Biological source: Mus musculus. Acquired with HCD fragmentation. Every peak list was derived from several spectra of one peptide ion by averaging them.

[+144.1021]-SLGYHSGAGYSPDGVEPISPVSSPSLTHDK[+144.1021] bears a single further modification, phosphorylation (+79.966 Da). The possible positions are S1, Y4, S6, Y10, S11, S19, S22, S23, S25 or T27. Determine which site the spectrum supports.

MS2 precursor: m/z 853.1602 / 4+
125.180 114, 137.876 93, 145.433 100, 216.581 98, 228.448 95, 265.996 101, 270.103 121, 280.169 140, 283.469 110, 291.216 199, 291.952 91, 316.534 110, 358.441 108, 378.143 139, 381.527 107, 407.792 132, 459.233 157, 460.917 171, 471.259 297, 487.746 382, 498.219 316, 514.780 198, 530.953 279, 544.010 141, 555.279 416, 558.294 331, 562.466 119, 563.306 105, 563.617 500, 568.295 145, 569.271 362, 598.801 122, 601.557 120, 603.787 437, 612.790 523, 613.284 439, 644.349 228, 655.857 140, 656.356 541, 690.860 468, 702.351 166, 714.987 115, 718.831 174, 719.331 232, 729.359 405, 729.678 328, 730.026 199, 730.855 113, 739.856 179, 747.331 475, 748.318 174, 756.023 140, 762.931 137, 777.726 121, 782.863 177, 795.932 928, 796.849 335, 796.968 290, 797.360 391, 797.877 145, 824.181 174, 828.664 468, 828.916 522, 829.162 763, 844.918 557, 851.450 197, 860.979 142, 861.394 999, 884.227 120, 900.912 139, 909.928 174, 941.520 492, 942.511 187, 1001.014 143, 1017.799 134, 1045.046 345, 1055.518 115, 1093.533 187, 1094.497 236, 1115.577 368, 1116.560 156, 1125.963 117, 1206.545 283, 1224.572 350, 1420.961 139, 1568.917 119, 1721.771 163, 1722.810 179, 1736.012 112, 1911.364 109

The modification sits at S19, so the peptide is [+144.1021]-SLGYHSGAGYSPDGVEPIS[+79.9663]PVSSPSLTHDK[+144.1021]. Checked against y9++ at 558.294, y11++ at 656.356 and y9+ at 1115.577: S19 fits, no fit for S22. The ions y9++ at 558.294, y11++ at 656.356 and y9+ at 1115.577 fit S19 and not S23. When tested against y11++ at 656.356, y7+ at 941.520 and y9+ at 1115.577, the placement at S19 holds and the placement at S25 does not.

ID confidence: firm
What each peak is: 291.216 = y1+, 378.143 = internal PIS[+79.9663], 459.233 = b8++, 471.259 = y7++, 487.746 = b9++, 498.219 = internal PDGVE, 514.780 = y8++, 555.279 = internal PVSSPS, 558.294 = y9++, 563.617 = y14+++, 569.271 = b10++, 603.787 = b11-H2O++, 612.790 = b11++, 613.284 = b11++ isotope, 644.349 = y4+, 656.356 = y11++, 690.860 = y12-H3PO4++, 702.351 = b5+, 718.831 = b13++, 719.331 = b13++ isotope, 729.359 = y19+++, 730.855 = y12-H2O++, 739.856 = y12++, 747.331 = b14++, 795.932 = y14-H3PO4++, 828.664 = precursor-H3PO4++++, 828.916 = precursor-H3PO4++++ isotope, 829.162 = precursor-H3PO4++++ 2nd isotope, 844.918 = y14++, 861.394 = b16++, 900.912 = b17-H2O++, 909.928 = b17++, 941.520 = y7+, 942.511 = y7+ isotope, 1093.533 = y19++, 1115.577 = y9+, 1206.545 = b11-H2O+, 1224.572 = b11+, 1721.771 = b16+